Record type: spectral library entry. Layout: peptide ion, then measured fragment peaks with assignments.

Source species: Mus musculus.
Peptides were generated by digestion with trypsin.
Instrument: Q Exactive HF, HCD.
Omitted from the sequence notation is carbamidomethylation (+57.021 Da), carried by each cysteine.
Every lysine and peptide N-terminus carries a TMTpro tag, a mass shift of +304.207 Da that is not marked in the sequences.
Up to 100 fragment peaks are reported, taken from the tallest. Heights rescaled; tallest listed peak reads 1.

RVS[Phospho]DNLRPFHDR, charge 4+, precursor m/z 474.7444
(120.081,0.031) imm F,(136.062,0.034),
(140.082,0.032),(157.108,0.060) y1-H2O,
(158.092,0.115) y1-NH3,(175.119,1.000) y1,
(200.139,0.032),(212.103,0.036),
(214.106,0.022) y3++,(217.134,0.049),
(230.171,0.023),(231.161,0.226) b1++,
(237.174,0.029),(240.166,0.024),
(253.093,0.091) HD internal,(253.166,0.050),
(255.109,0.022),(266.698,0.029),
(270.120,0.025),(271.104,0.029),
(273.119,0.029) y2-NH3,(285.135,0.044) FH internal,
(290.146,0.078) y2,(299.099,0.023),
(305.214,0.054) tag ion,(315.207,0.102) b3-H3PO4++,
(322.241,0.083),(323.225,0.040),
(323.720,0.029),(324.211,0.047),
(336.166,0.062) y5++,(336.727,0.039),
(349.162,0.022),(367.173,0.036),
(372.719,0.197) b4-H3PO4++,(376.558,0.027),
(381.725,0.045),(382.187,0.031) PFH internal,
(384.235,0.044) NLR internal,(400.161,0.025) FHD internal,
(405.704,0.031) y6-NH3++,(409.259,0.022),
(410.178,0.027) y3-NH3,(414.218,0.033) y6++,
(427.205,0.124) y3,(428.157,0.032),
(429.741,0.179) b5-H3PO4++,(438.747,0.044),
(444.289,0.092),(445.748,0.039),
(445.995,0.055),(448.601,0.025),
(450.250,0.184) precursor-H3PO4++++,(450.501,0.162) precursor-H3PO4++++ iso1,
(454.753,0.114),(455.004,0.049),
(470.759,0.064) y7++,(472.286,0.048),
(478.730,0.027) b5++,(486.284,0.036) b6-H3PO4++,
(494.287,0.027),(494.797,0.051),
(497.215,0.064) PFHD internal,(518.299,0.024),
(518.776,0.032) y8-H2O++,(519.268,0.039) y8-NH3++,
(527.781,0.287) y8++,(535.604,0.028),
(540.611,0.022),(540.946,0.058),
(541.962,0.079),(542.620,0.030),
(546.287,0.064),(546.619,0.083),
(552.957,0.022),(553.966,0.029),
(555.821,0.063),(574.273,0.085) y4,
(583.296,0.025),(584.297,0.043),
(585.296,0.049) y9++,(587.306,0.031),
(611.293,0.038),(619.805,0.052) y10-H3PO4++,
(628.810,0.023),(636.290,0.031),
(653.317,0.061) y5-H2O,(654.295,0.046) y5-NH3,
(669.339,0.068) y11-H3PO4++,(671.326,0.523) y5,
(675.357,0.027),(677.880,0.029),
(731.869,0.031),(732.371,0.064),
(733.875,0.048),(741.378,0.025),
(741.876,0.028),(765.416,0.027),
(880.444,0.087),(1064.491,0.022)
Probability: 0.99